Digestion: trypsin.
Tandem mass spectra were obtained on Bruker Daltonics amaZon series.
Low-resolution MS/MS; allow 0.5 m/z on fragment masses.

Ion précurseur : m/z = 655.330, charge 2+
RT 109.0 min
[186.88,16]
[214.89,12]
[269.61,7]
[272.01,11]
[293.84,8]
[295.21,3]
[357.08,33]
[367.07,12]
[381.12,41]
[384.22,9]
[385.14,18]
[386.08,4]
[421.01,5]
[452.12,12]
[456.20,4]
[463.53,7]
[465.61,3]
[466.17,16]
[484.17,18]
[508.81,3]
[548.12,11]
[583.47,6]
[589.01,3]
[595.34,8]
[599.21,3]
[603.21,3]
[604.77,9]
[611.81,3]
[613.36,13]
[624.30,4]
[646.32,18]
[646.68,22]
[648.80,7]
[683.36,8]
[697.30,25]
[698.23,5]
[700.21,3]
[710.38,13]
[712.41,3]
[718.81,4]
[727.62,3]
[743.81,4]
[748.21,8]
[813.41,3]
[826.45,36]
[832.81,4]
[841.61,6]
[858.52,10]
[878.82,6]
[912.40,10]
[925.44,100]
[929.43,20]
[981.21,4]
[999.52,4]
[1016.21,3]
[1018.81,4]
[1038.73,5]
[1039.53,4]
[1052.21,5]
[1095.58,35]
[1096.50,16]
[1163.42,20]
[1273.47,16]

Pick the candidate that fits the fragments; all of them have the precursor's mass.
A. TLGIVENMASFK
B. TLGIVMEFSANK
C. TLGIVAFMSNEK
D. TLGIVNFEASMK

Answer: A, TLGIVENMASFK. For the b and y ions, the match counts are 22 for A, 12 for B, 12 for C and 14 for D.

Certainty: 0.99
Fragment matches: 186.88 [a2], 214.89 [b2], 272.01 [b3], 357.08 [a4], 367.07 [b4-H2O], 381.12 [y3], 385.14 [b4], 386.08 [b4 iso1], 452.12 [y4], 456.20 [a5], 466.17 [b5-H2O], 484.17 [b5], 548.12 [y10^2], 583.47 [y5], 595.34 [b6-H2O], 604.77 [y11^2], 613.36 [b6], 646.32 [precursor-H2O^2], 697.30 [y6], 698.23 [y6 iso1], 710.38 [b7-NH3], 826.45 [y7], 858.52 [b8], 912.40 [b9-NH3], 925.44 [y8], 929.43 [b9], 999.52 [b10-NH3], 1095.58 [y10], 1096.50 [y10 iso1], 1163.42 [b11]